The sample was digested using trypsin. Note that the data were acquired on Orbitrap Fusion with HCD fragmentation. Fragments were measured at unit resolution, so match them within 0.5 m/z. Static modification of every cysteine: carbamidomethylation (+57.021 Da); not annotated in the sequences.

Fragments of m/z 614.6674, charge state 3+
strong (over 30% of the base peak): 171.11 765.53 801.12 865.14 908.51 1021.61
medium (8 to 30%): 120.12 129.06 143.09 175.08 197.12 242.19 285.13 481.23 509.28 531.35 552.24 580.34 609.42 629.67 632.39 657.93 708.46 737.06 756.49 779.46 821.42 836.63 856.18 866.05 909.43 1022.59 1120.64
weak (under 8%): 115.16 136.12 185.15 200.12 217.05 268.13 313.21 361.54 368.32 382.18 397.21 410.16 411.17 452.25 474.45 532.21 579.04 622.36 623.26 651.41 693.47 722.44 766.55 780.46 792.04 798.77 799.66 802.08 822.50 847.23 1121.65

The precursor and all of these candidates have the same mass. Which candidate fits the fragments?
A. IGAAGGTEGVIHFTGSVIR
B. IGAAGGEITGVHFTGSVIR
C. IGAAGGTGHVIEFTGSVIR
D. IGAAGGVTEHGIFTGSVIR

C. Series b and y, matched ions: 16 for A, 15 for B, 23 for C and 16 for D.

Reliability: very high, 99%
Peak assignments: 865.14 y18 2+ | 765.53 y15 2+ | 1021.61 y9 | 801.12 y16 2+ | 171.11 b2 | 908.51 y8 | 242.19 b3 | 836.63 y17 2+ | 779.46 y7 | 531.35 y5 | 632.39 y6 | 1022.59 y9 iso1 | 737.06 y14 2+ | 708.46 y13 2+ | 629.67 y11 2+ | 856.18 y18-H2O 2+ | 143.09 a2 | 756.49 y15-H2O 2+ | 175.08 y1 | 1120.64 y10 | 821.42 b10 | 657.93 y12 2+ | 120.12 immonium F | 909.43 y8 iso1 | 780.46 y7 iso1 | 722.44 b9 | 792.04 y16-H2O 2+ | 1121.65 y10 iso1 | 474.45 y4 | 313.21 b4 | 822.50 b10 iso1